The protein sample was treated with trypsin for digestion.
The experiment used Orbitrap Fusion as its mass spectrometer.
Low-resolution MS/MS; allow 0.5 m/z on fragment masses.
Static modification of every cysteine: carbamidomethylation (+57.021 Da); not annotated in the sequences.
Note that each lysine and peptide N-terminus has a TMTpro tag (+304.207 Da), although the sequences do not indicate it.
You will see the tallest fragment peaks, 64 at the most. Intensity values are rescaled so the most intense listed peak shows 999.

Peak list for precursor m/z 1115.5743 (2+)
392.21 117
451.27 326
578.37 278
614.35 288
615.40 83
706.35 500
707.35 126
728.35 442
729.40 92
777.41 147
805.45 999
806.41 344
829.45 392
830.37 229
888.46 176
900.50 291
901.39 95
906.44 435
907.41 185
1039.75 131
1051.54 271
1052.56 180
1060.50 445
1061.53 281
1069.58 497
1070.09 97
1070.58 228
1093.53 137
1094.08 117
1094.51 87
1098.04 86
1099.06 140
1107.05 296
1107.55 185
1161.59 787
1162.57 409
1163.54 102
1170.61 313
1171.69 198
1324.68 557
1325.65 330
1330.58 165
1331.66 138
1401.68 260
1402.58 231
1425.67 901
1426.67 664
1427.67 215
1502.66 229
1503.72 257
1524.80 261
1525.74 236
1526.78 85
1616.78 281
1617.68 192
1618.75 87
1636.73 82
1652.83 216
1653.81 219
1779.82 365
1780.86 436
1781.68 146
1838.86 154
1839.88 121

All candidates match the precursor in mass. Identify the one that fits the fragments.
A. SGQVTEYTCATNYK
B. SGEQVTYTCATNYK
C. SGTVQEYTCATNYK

Answer: B
A count of matched b and y ions gives 21 for A, 25 for B and 20 for C.

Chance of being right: 0.99
What each peak is:
b1 392.21
y1 451.27
b3 578.37
y2 614.35
y2 13C 615.40
b4 706.35
b4 13C 707.35
y3 728.35
y3 13C 729.40
a5 777.41
b5 805.45
b5 13C 806.41
y4 829.45
y4 13C 830.37
b6-H2O 888.46
y5 900.50
y5 13C 901.39
b6 906.44
b6 13C 907.41
b7-H2O 1051.54
b7-H2O 13C 1052.56
y6 1060.50
y6 13C 1061.53
b7 1069.58
y7 1161.59
y7 13C 1162.57
b8 1170.61
b8 13C 1171.69
y8 1324.68
y8 13C 1325.65
b9 1330.58
b9 13C 1331.66
b10 1401.68
b10 13C 1402.58
y9 1425.67
y9 13C 1426.67
b11 1502.66
b11 13C 1503.72
y10 1524.80
y10 13C 1525.74
b12 1616.78
b12 13C 1617.68
y11 1652.83
y11 13C 1653.81
b13 1779.82
b13 13C 1780.86
y13 1838.86
y13 13C 1839.88